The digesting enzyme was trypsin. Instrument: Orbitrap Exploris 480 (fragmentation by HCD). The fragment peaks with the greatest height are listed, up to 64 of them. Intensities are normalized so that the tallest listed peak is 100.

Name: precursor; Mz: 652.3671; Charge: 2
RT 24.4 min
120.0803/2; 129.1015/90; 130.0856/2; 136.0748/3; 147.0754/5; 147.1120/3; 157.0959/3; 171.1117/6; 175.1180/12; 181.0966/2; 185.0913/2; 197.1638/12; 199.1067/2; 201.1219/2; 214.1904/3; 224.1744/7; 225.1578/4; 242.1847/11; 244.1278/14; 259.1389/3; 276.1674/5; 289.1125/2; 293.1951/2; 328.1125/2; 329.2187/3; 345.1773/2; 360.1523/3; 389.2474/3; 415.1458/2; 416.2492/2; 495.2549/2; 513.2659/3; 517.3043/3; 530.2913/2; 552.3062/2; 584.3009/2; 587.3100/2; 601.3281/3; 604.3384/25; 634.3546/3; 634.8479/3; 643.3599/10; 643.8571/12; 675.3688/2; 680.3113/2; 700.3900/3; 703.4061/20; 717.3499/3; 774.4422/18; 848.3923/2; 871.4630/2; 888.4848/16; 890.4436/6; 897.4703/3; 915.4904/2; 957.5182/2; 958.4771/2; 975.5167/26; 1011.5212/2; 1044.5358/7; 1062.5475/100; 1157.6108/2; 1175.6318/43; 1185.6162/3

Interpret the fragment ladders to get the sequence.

The precursor ion at m/z 652.3671 carries charge 2+, so its neutral mass is 1302.720 Da.

y ions in order from the C-terminus, measured from water plus a proton (19.018):
y1 175.1180: +156.1002 = R
y2 276.1674: +101.0494 = T
y3 389.2474: +113.0800 = L/I
y4 517.3043: +128.0569 = Q
y5 604.3384: +87.0341 = S
y6 703.4061: +99.0677 = V
y7 774.4422: +71.0361 = A
y8 888.4848: +114.0426 = N
y9 975.5167: +87.0319 = S
y10 1062.5475: +87.0308 = S
y11 1175.6318: +113.0843 = L/I
Subtract the last y ion from the whole peptide (MH+): 128.10 = K

Take a proton (1.007) as the start and read the b series from the N-terminus:
b2 242.1847: +241.1774 = possibly K + L/I
b3 329.2187: +87.0340 = S
b4 416.2492: +87.0305 = S
b5 530.2913: +114.0421 = N
b6 601.3281: +71.0368 = A
b7 700.3900: +99.0619 = V
b9 915.4904: +215.1004 = possibly N + T, or Q + S
(MH+ - H2O) less the final b ion: 370.23 = an open gap

Matched peptide: KLSSNAVSQITR. Calculated mass: 1302.726 Da. Caveat: nothing in these steps tells L from I.

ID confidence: 99%
Annotated peaks:
- y(1), 175.1180
- y(2), 276.1674
- y(3), 389.2474
- y(4), 517.3043
- y(5), 604.3384
- y(6), 703.4061
- y(7), 774.4422
- y(8), 888.4848
- y(9), 975.5167
- y(10), 1062.5475
- y(11), 1175.6318
- b(2), 242.1847
- b(3), 329.2187
- b(4), 416.2492
- b(5), 530.2913
- b(6), 601.3281
- b(7), 700.3900
- b(9), 915.4904
- y(2)-NH3, 259.1389
- y(5)-NH3, 587.3100
- y(8)-NH3, 871.4630
- y(10)-H2O, 1044.5358
- y(11)-H2O, 1157.6108
- b(2)-H2O, 224.1744
- b(2)-NH3, 225.1578
- b(5)-NH3, 513.2659
- b(6)-NH3, 584.3009
- b(9)-H2O, 897.4703
- a(2), 214.1904
- p-H2O²⁺, 643.3599
- p-NH3²⁺, 643.8571
- int(AV), 171.1117
- int(LS), 201.1219
- int(SSN), 289.1125
- int(SSNA), 360.1523